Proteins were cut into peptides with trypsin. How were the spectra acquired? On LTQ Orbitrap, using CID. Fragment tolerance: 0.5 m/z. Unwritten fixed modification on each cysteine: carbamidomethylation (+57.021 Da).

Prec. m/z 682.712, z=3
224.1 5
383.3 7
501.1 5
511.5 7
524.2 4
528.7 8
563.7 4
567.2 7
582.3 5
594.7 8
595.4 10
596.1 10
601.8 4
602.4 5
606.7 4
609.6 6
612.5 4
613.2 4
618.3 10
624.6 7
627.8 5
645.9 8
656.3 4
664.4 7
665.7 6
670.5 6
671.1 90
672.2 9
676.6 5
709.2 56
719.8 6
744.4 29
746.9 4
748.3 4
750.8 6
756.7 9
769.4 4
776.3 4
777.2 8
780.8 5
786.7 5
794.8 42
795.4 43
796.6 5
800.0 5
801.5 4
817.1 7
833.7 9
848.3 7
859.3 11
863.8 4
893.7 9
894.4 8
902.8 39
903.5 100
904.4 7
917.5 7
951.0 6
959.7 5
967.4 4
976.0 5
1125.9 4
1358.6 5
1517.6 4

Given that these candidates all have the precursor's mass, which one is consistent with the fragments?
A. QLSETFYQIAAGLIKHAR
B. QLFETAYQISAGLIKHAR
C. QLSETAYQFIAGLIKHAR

Choose C, QLSETAYQFIAGLIKHAR. Count of matched b and y ions: 9 for A, 6 for B and 12 for C.

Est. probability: 99%
Peak annotations:
- 383.3: y3+ +HAR
- 511.5: y4+ +K
- 624.6: y5+ +I
- 794.8: y7+ +GL
- 1125.9: y10+ +FIA
- 563.7: y10++
- 627.8: y11++ +Q
- 709.2: y12++ +Y
- 744.4: y13++ +A
- 795.4: y14++ +T
- 859.3: y15++ +E
- 902.8: y16++ +S
- 959.7: y17++ +L
- 612.5: b6-H2O+
- 595.4: b16-H2O+++